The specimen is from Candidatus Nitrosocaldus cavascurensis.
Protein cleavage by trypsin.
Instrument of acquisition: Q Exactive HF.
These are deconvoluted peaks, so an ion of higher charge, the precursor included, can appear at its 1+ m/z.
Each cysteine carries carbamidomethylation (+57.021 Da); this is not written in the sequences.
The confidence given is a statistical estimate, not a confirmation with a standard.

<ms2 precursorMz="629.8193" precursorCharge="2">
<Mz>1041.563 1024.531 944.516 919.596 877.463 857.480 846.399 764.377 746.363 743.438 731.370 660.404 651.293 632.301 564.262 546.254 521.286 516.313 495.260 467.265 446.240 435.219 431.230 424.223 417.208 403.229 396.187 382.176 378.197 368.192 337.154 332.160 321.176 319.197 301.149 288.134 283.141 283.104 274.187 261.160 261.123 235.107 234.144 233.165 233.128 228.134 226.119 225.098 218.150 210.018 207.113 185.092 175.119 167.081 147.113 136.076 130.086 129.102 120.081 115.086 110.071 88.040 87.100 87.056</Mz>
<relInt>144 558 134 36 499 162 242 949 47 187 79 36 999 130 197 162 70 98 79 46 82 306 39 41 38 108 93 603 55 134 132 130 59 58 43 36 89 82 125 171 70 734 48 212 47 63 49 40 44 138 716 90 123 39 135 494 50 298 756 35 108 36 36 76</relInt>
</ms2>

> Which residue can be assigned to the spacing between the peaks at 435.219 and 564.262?
Observed 129.043, residue mass 129.043, matched to glutamate (E).

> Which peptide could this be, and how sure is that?
AYFLISEGGSSK
Conf.: 0.99

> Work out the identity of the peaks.
y1 (147.113); y2 (234.144); y3 (321.176); y4 (378.197); y5 (435.219); y6 (564.262); y7 (651.293); y8 (764.377); y9 (877.463); y10 (1024.531); b2 (235.107); b3 (382.176); b4 (495.260); y1-18 (129.102); y1-17 (130.086); y5-18 (417.208); y6-18 (546.254); y8-18 (746.363); a2 (207.113); a4 (467.265); internal FL-28 (233.165); internal FL (261.160); internal YFL (424.223); immonium F (120.081); immonium Y (136.076)

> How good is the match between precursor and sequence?
theoretical_mz=629.8193; error=-0.1 ppm.